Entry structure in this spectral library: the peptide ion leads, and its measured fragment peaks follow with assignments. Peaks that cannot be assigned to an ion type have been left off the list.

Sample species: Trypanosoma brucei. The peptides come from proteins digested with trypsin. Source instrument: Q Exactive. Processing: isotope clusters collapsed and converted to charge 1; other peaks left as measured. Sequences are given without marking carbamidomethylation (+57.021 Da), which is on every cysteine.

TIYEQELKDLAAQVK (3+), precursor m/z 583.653
101.071	16	Q immonium
129.103	27	y1-H2O
130.086	7	y1-NH3
136.076	29	Y immonium
147.113	16	y1
187.144	100	a2
215.139	13	b2
246.181	6	y2
258.108	2	internal EQ
265.118	6	internal YE-CO
293.113	6	internal YE
445.276	4	y4
516.313	5	y5
550.215	5	internal YEQE
613.344	5	y11-NH3 2+
744.423	8	y7
872.513	6	y8
1114.648	3	y10
1242.696	4	y11
1371.747	4	y12
1534.807	43	y13
Confidence: very strong

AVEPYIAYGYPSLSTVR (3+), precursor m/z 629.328
102.055	7	E immonium
136.076	91	Y immonium
143.118	24	a2
157.097	5	internal PS-CO
171.113	18	b2
173.129	7	internal SL-CO
175.119	11	y1
185.092	6	internal PS
201.124	8	internal SL
233.128	11	internal PY-CO
235.108	6	internal AY
261.124	13	internal PY
292.129	5	internal AYG
374.211	9	internal PYI
445.245	5	y4-NH3
462.270	9	y4
575.354	9	y5
662.384	22	y6
744.395	5	b7
759.437	100	y7
979.524	8	y9
1142.578	3	y10
1213.617	5	y11
Confidence: very strong

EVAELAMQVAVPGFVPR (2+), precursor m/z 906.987
120.081	27	F immonium
171.113	6	internal VA
175.119	15	y1
201.089	10	internal AE
201.124	10	a2
215.139	7	internal EL-CO
229.118	6	b2
243.134	7	internal EL
272.172	16	y2
300.156	7	b3
314.171	11	internal AEL
401.218	9	internal VPGF
429.200	12	b4
542.281	5	b5
595.308	6	b6-H2O
613.325	11	b6
672.384	100	y6
771.454	18	y7
842.491	41	y8
941.557	22	y9
1069.620	16	y10
1200.662	24	y11
1271.705	24	y12
Confidence: very strong

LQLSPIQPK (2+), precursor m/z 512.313
101.071	15	Q immonium
129.103	80	y1-H2O
130.086	14	y1-NH3
147.113	18	y1
225.123	32	b2-NH3
242.150	100	b2
244.166	50	y2
339.204	28	internal PIQ
355.198	18	y3-NH3
426.234	13	internal QLSP
447.261	11	y8-NH3 2+
582.362	35	y5
669.394	26	y6
782.478	41	y7
Confidence: very strong